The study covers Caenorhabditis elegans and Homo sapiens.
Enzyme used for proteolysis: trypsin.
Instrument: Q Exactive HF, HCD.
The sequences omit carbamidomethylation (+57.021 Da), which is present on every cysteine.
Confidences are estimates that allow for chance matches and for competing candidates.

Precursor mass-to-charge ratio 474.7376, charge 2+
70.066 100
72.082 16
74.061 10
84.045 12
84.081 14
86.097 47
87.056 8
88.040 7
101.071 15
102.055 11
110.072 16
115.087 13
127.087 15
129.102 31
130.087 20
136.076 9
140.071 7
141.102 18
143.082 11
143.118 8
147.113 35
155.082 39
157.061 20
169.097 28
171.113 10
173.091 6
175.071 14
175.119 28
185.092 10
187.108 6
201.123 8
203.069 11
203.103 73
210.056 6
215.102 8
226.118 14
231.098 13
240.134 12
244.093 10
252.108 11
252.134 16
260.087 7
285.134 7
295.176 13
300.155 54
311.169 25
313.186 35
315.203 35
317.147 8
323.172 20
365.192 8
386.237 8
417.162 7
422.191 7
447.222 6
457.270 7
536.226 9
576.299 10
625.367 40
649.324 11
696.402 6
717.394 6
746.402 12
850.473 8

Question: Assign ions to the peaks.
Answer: imm L/I 86.10, y3-H2O 315.20, y1 147.11, y1-H2O 129.10, y1-NH3 130.09, imm V 72.08, imm Q 101.07, imm K-NH3 84.08, a2 175.07, imm Q-NH3 84.05, y7 746.40, b2 203.07, y5 576.30, y7-NH3++ 365.19, b3 260.09, imm D 88.04

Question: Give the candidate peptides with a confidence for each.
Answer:
1. SDGLDQSVK | 98%